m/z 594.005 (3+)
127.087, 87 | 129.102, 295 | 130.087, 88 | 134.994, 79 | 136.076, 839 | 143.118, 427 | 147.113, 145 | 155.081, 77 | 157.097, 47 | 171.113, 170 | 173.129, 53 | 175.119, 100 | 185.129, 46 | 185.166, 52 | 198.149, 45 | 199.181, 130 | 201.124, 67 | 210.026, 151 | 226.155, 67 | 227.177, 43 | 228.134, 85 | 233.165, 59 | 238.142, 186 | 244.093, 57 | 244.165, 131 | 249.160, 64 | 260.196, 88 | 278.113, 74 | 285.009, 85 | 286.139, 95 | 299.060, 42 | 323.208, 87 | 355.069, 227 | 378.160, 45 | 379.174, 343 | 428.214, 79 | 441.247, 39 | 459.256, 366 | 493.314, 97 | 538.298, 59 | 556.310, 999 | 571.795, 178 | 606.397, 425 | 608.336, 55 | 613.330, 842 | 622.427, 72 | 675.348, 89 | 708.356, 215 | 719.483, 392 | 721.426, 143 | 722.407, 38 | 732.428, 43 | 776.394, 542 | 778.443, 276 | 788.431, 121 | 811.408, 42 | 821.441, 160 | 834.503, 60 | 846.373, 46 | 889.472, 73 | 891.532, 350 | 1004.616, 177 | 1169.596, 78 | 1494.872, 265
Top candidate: GIDPPKGILLYGPPGTGK
ID confidence: very strong, 98%
Modifications: none
Chemical formula: C83H134N20O23
Monoisotopic mass: 1778.9931 Da
Bond coverage: 10 of 17
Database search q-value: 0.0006
Source protein: 26S proteasome regulatory subunit 7 homolog (RPT1, P33299)
Neutral mass: 1778.993 Da
Termini: one end was not made by the enzyme
Explained peaks: 127.09 -> int(GP-CO) | 129.10 -> y1-H2O | 130.09 -> y1-NH3 | 136.08 -> imm Y | 143.12 -> a2 | 147.11 -> y1 | 155.08 -> int(GP) | 171.11 -> b2 | 199.18 -> int(IL-CO) | 226.16 -> int(PK) | 227.18 -> int(IL) | 286.14 -> b3 | 323.21 -> int(PPK) | 441.25 -> y5-H2O | 459.26 -> y5 | 493.31 -> int(PPKGI) | 538.30 -> y6-H2O | 556.31 -> y6 | 606.40 -> int(PPKGIL) | 608.34 -> b6 | 613.33 -> y7 | 622.43 -> int(PKGILL) | 776.39 -> y8 | 778.44 -> b8 | 889.47 -> y9 | 891.53 -> b9 | 1004.62 -> b10 | 1494.87 -> y15

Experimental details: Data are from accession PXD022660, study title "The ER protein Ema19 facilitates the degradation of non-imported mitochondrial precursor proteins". Species listed for the study: Chlamydomonas reinhardtii and Saccharomyces cerevisiae. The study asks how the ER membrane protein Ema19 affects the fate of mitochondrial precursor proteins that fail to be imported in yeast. Yeast grown in full glucose medium, glass-bead lysis, GFP-Trap pull-down, on-bead trypsin digest, C18 stage tips; 30 cm C18 column, 90 min gradient, Q Exactive HF, data-dependent top15 HCD. Recorded for this sample: material: cell lysate; medium: full medium with 2% glucose; extract: GFP-Trap co-immunoprecipitation, on-bead tryptic digest. Protein cleavage by trypsin. Instrument | Q Exactive HF. The peak lists were processed by MaxQuant, which moves fragments of known charge to their 1+ m/z.